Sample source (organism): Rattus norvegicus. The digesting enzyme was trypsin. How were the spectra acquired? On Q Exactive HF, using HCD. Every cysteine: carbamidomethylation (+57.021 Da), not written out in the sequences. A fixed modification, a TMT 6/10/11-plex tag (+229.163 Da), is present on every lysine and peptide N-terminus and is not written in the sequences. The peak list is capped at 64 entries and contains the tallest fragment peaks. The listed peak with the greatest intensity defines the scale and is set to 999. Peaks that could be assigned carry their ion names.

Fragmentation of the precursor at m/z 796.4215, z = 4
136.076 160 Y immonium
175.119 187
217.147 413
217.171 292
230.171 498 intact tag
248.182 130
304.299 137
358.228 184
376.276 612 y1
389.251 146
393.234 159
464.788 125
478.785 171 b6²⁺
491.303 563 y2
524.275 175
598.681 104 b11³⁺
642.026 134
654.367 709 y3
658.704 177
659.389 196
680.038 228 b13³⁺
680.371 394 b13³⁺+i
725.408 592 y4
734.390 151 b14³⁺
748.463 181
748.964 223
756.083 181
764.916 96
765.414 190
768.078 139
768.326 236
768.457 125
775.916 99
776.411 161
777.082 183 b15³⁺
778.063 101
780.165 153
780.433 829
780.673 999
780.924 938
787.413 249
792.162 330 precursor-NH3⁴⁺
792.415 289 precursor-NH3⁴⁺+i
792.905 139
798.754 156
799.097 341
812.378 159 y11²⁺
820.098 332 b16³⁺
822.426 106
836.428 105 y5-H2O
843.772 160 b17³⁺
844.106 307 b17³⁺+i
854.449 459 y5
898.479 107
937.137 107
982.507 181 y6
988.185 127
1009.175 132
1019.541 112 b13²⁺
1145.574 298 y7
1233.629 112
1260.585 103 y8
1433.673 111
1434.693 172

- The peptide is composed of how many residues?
  Residue count: 20.

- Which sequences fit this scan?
  RPTCVIM(ox)VKPHEDYQEAYDK
How sure: very high, 99%

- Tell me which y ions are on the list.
  y1, y2, y3, y4, y5, y6, y7, y8 and y11.

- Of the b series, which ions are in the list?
  b6, b11, b13, b14, b15, b16 and b17.

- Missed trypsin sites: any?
  No site was missed.

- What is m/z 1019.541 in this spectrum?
  The peak at m/z 1019.541 is b13²⁺: the first 13 residues (RPTCVIMVKPHED), charge 2+.